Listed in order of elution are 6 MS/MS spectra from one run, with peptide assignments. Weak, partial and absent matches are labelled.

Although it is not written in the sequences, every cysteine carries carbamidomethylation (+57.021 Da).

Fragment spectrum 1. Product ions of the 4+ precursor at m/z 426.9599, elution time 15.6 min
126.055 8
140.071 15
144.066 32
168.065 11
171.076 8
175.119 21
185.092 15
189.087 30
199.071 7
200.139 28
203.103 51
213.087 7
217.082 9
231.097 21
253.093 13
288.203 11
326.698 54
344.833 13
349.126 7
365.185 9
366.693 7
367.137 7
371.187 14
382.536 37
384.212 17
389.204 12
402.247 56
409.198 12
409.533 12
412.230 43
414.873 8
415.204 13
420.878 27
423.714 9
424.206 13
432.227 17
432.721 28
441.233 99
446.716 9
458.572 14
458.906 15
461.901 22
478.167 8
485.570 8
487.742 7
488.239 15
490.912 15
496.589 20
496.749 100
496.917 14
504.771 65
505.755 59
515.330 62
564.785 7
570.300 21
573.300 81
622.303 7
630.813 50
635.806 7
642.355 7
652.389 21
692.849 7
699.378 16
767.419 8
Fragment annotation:
175.119  y1
189.087  a2
199.071  b2-H2O
217.082  b2
382.536  y10+++
412.230  y7++
420.878  y11+++
458.572  y12+++
458.906  y12+++ isotope
496.589  y13+++
504.771  y9++
564.785  y10-NH3++
570.300  y5
573.300  y10++
622.303  y11-NH3++
630.813  y11++
Possible sequences:
* DTNIDHGQPRPPSNR as its M+1 isotope 70%
* DTN(+0.98)IDHGQPRPPSNR 20%
Either deamidation, or the instrument picked a heavier isotope.

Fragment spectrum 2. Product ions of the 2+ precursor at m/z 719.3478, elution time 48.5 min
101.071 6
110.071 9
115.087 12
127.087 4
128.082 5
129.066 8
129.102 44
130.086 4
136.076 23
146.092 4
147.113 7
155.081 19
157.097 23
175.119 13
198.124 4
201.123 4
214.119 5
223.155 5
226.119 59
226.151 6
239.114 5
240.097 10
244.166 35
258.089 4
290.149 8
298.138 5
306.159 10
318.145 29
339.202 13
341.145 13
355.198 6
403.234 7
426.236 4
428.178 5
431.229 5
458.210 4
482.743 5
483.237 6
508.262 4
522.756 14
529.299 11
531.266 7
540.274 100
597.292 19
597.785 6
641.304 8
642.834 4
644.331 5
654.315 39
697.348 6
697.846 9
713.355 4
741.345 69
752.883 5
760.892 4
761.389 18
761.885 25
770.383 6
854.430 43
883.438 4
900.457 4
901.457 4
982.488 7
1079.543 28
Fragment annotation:
101.071  immonium Q
110.071  immonium H
127.087  GP-CO internal
129.102  a1
155.081  GP internal
157.097  b1
175.119  y1
201.123  LS internal
226.119  b2-H2O
306.159  y2
339.202  PQL internal
341.145  b3-H2O
355.198  LSGP internal
426.236  PQLS internal
428.178  SDPQ internal
482.743  y9-H2O++
483.237  y9-NH3++
531.266  y10-H2O++
540.274  y10++
597.292  y5
597.785  y11++
641.304  y12++
654.315  y6
697.348  b6
741.345  y7
854.430  y8
982.488  y9
1079.543  y10
Possible sequences:
* (+43.01)-LSDPQLSGPGHMR 99%

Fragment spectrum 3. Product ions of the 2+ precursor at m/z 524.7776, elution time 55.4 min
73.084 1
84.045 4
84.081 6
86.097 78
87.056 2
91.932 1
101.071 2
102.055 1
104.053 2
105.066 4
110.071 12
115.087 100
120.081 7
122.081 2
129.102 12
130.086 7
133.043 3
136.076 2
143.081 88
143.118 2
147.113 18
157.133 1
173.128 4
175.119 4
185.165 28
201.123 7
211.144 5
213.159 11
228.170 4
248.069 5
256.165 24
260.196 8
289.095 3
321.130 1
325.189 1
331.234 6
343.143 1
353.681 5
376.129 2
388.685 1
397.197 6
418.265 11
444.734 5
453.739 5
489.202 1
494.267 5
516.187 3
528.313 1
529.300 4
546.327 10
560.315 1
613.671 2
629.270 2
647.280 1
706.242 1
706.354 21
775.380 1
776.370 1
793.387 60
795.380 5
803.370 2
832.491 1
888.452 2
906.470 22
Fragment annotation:
84.045  immonium Q-NH3
84.081  immonium K-NH3
86.097  immonium L/I
101.071  immonium Q
115.087  a1
129.102  y1-H2O
130.086  y1-NH3
133.043  immonium C(cam)
143.081  b1
147.113  y1
201.123  y4-NH3++
228.170  a2
248.069  SC internal
256.165  b2
260.196  y2
289.095  CQ internal
325.189  b3-H2O
331.234  y3
353.681  y6++
376.129  SCQ internal
388.685  y7-NH3++
397.197  y7++
418.265  y4
444.734  y8-H2O++
453.739  y8++
528.313  y5-H2O
529.300  y5-NH3
546.327  y5
706.354  y6
775.380  y7-H2O
793.387  y7
888.452  y8-H2O
906.470  y8
Possible sequences:
* (+43.01)-VLSCQSALK 99%

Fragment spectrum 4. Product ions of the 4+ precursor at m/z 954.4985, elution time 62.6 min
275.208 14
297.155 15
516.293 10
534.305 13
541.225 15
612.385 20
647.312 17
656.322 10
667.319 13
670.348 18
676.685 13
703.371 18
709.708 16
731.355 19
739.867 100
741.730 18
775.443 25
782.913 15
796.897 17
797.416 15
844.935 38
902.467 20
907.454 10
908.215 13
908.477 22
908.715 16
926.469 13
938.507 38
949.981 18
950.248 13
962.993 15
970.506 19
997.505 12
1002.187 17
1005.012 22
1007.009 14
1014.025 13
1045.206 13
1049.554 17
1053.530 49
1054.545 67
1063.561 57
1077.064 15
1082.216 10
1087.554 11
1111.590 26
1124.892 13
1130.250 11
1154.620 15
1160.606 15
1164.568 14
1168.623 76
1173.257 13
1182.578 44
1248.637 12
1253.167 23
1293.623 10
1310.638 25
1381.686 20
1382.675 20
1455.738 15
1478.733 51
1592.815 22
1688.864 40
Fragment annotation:
275.208  y2
297.155  PAQ internal
534.305  PLHSV internal
541.225  PAQED internal
612.385  y5
647.312  y10-NH3++
731.355  y12-NH3++
739.867  y12++
741.730  b19+++
775.443  y6
796.897  b13++
844.935  y14++
908.215  y30++++
938.507  y7
949.981  prec-NH3++++
970.506  b16++
997.505  b8
1005.012  b17-H2O++
1014.025  b17++
1053.530  y8
1054.545  b18-H2O++
1063.561  b18++
1111.590  y19++
1164.568  y9-H2O
1168.623  b20++
1182.578  y9
1248.637  y21++
1293.623  y10-NH3
1310.638  y10
1381.686  y11
1455.738  b12
1478.733  y12
1592.815  b13
1688.864  y14
Possible sequences:
* LALEQQQWLHAHHPLHSVPLPAQEDYYSHLKK as its M+1 isotope 90%

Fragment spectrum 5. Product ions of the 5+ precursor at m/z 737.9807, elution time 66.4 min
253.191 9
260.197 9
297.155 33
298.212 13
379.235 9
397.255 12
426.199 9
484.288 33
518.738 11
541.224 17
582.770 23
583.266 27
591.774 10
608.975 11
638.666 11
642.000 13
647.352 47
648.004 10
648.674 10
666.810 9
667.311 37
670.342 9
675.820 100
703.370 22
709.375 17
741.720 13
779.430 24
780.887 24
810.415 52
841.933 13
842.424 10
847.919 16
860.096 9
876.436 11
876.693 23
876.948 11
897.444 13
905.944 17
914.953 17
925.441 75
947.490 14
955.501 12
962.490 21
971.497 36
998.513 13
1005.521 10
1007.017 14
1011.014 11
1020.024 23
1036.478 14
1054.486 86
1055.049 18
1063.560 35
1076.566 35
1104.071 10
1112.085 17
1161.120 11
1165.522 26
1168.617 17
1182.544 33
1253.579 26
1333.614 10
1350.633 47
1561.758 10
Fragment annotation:
260.197  y2
297.155  PAQ internal
298.212  b3
379.235  PLPA internal
397.255  y3
426.199  PAQE internal
484.288  y4
518.738  y8-H2O++
541.224  PAQED internal
582.770  y9-H2O++
583.266  y9-NH3++
591.774  y9++
647.352  y5
666.810  y11-H2O++
667.311  y11-NH3++
675.820  y11++
709.375  b18+++
741.720  b19+++
780.887  y13++
810.415  y6
925.441  y7
1036.478  y8-H2O
1054.486  y8
1055.049  b18-NH3++
1063.560  b18++
1112.085  b19++
1165.522  y9-NH3
1168.617  b20++
1182.544  y9
1253.579  y10
1333.614  y11-NH3
1350.633  y11
Possible sequences:
* LALEQQQWLHAHHPLHSVPLPAQEDYYSHLK 90%

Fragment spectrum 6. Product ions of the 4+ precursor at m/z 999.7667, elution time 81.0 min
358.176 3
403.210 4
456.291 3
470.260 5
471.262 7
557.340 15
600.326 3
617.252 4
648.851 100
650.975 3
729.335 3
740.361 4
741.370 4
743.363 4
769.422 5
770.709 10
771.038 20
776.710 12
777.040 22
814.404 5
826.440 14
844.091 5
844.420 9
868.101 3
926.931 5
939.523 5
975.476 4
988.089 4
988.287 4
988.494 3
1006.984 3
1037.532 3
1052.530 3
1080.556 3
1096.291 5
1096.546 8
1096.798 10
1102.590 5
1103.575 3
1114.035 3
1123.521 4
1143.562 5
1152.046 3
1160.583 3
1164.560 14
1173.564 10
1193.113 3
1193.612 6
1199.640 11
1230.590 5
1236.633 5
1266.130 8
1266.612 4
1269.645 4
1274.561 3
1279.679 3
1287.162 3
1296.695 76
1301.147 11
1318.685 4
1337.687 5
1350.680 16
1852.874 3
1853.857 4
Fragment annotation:
358.176  PPY internal
456.291  y4
470.260  y9++
471.262  PPYI internal
557.340  y5
600.326  y11++
648.851  y12++
741.370  b7
769.422  y7
826.440  y8
844.091  b24+++
844.420  b24+++ isotope
926.931  b17++
939.523  y9
975.476  b18++
1102.590  y10
1114.035  b21-H2O++
1164.560  b22-H2O++
1173.564  b22++
1199.640  y11
1279.679  y12-NH3
1296.695  y12
1301.147  b25++
1350.680  b26++
1852.874  b17
Possible sequences:
* LSDPQLSGPGHM(+15.99)RPSFEPPPTTIAAVPPYIGPDTPALR 90%

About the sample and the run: Taxonomy: Homo sapiens. Digestion was done with trypsin. Peptide fragmentation: HCD.